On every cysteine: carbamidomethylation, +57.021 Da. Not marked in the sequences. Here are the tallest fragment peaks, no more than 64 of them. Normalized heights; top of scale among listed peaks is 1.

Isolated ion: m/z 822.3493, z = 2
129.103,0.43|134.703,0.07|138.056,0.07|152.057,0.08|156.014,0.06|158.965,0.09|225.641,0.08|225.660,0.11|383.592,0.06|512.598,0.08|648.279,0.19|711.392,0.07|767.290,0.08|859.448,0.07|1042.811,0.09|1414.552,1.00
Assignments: 648.279 (y5), 1414.552 (y11)
Interpretation: TKPENHCEPCSER (confidence 0.60)
Observed mass: 1642.684 Da

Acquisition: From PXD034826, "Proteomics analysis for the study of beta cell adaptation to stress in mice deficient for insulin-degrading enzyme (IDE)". The sample material stems from Mus musculus. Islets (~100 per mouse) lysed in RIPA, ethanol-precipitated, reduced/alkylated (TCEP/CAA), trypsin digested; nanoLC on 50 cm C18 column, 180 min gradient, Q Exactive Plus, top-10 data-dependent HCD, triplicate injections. Experimental condition: strain: NOD; material: pancreatic islets. Peptides were generated by digestion with trypsin. Peaks come from MaxQuant's processed lists, in which most multiply charged fragments are given as 1+.